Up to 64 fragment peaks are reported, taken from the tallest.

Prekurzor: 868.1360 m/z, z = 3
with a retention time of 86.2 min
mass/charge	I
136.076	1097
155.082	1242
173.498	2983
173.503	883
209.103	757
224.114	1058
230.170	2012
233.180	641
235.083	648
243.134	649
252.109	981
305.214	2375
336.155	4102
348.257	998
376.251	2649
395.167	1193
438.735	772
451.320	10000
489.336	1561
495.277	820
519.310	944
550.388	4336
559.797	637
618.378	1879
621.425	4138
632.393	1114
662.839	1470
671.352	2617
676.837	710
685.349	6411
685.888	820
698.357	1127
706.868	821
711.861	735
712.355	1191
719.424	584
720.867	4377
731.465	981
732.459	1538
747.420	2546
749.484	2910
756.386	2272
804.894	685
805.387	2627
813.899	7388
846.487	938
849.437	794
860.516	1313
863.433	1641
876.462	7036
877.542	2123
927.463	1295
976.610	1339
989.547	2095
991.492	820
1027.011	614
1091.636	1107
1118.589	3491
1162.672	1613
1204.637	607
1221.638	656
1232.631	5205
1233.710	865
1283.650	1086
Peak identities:
451.320	y1
550.388	y2
621.425	y3
749.484	y4
877.542	y5
976.610	y6
1091.636	y7
1162.672	y8
1233.710	y9
685.888	y10(2+)
376.251	b1
489.336	b2
618.378	b3
747.420	b4
876.462	b5
989.547	b6
1118.589	b7
1232.631	b8
685.349	b9(2+)
720.867	b10(2+)
756.386	b11(2+)
813.899	b12(2+)
863.433	b13(2+)
927.463	b14(2+)
991.492	b15(2+)
1027.011	b16(2+)
732.459	y4-NH3
860.516	y5-NH3
676.837	b9-NH3(2+)
711.861	b10-H2O(2+)
712.355	b10-NH3(2+)
804.894	b12-H2O(2+)
805.387	b12-NH3(2+)
348.257	a1
719.424	a4
1204.637	a8
209.103	internal HA
224.114	internal NH-CO
243.134	internal LE
252.109	internal NH
395.167	internal HAAD
305.214	intact tag
Matches:
1) (tmtpro)-ALEEEIENHAADVQQAVK(tmtpro), 0.99
Modifications: a TMTpro tag on the N-terminus and a TMTpro tag on K18
Calculated monoisotopic mass: 2601.3895 Da
Precursor mass error: -1.3 ppm
Explained intensity: 78%
Backbone bonds with an ion: 17 of 17
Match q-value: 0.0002
Taxon: Rattus norvegicus

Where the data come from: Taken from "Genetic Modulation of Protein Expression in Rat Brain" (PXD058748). The sample is from Rattus norvegicus. Recorded for this sample: material: whole brain. Proteolysis: trypsin. These are HCD spectra acquired on Orbitrap Fusion.